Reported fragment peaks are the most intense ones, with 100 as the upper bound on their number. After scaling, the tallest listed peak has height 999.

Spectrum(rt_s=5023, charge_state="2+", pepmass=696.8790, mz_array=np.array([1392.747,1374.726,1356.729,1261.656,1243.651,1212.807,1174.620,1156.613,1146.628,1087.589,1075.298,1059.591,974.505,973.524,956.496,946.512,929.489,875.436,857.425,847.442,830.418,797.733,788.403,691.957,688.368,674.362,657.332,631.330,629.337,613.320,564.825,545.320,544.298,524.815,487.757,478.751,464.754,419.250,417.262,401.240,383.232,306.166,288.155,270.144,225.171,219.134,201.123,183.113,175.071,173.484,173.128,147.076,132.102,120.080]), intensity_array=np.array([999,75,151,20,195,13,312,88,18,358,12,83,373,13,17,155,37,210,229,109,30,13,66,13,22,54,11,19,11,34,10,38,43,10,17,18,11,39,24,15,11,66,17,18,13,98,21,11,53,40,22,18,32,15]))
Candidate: RLFQENSVLSSL, 99%
Mass error: +1.8 ppm | Explained intensity: 88% | Backbone bonds with an ion: 9 of 11 | From protein: Renin receptor (ATP6AP2, O75787) | Species: Homo sapiens | Order not shown by the fragments: R1-F3
Explained peaks: 120.080 = Imm-F | 132.102 = y1 | 147.076 = internal SS-CO | 175.071 = internal SS | 201.123 = y2-H2O | 219.134 = y2 | 288.155 = y3-H2O | 306.166 = y3 | 401.240 = y4-H2O | 417.262 = b3 | 419.250 = y4 | 478.751 = b8-H2O^2+ | 487.757 = b8^2+ | 544.298 = b9^2+ | 545.320 = b4 | 631.330 = b11^2+ | 657.332 = b5-NH3 | 674.362 = b5 | 688.368 = parent-NH3^2+ | 788.403 = b6 | 830.418 = y8-H2O | 847.442 = a7 | 857.425 = b7-H2O | 875.436 = b7 | 946.512 = a8 | 956.496 = b8-H2O | 974.505 = b8 | 1059.591 = a9 | 1087.589 = b9 | 1146.628 = a10 | 1156.613 = b10-H2O | 1174.620 = b10 | 1243.651 = b11-H2O | 1261.656 = b11 | 1392.747 = parent

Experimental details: Sampled organism(s): Homo sapiens. Sample details: run type: fraction series; strain: SK-N-MC expressing HLA-A*02:01; material: cells; health: Ewing sarcoma; treatment: untreated; extract: HLA class I peptides (bb7.2 immunoprecipitation); fraction: 1. These peptides were analyzed without prior protease digestion. MS/MS acquired on Orbitrap Fusion.